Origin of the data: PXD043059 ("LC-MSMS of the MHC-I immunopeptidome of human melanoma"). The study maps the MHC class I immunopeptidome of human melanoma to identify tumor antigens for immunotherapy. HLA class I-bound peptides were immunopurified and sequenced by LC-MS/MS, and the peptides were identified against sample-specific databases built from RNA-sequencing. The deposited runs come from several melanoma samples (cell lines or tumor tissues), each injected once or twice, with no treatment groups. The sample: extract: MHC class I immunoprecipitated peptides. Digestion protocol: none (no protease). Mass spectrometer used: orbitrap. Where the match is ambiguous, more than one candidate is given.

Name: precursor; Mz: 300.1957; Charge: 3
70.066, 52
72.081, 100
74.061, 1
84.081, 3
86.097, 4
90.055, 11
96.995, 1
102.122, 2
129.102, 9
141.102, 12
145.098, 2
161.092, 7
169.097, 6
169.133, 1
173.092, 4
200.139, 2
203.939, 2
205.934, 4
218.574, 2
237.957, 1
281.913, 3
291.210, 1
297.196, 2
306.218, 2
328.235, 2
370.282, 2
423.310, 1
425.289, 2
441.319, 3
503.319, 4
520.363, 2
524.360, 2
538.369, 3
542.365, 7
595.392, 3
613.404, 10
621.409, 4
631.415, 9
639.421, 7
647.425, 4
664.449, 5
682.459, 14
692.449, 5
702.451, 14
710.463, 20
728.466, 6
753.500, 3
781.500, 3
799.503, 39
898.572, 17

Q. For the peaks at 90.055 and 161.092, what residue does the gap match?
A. The residue mass of alanine (A) is 71.037, which matches the gap of 71.037.

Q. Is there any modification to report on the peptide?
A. Negative.

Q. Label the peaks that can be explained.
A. y1+ at 90.055 | y2+ at 161.092 | y5+ at 503.319 | y6+ at 631.415 | y7+ at 702.451 | y8+ at 799.503 | b5+ at 524.360 | y6-H2O+ at 613.404 | y8-H2O+ at 781.500 | a2+ at 169.133 | prec+ at 898.572 | int PA-CO at 141.102 | int TA-CO at 145.098 | int PA at 169.097 | int TA at 173.092 | int AK at 200.139 | int AKK at 328.235 | int KKI at 370.282 | int PAKK at 425.289 | int AKKI at 441.319 | int PAKKI at 538.369 | int PAKKIT at 639.421 | P immonium at 70.066 | V immonium at 72.081 | T immonium at 74.061 | K-NH3 immonium at 84.081 | L/I immonium at 86.097

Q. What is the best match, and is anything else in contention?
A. {"VPAKKITAA": "99%"}

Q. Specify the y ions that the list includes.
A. y1, y2, y5, y6, y7 and y8.

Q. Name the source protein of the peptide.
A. Large ribosomal subunit protein eL14 (RPL14, P50914), residues 161 to 169.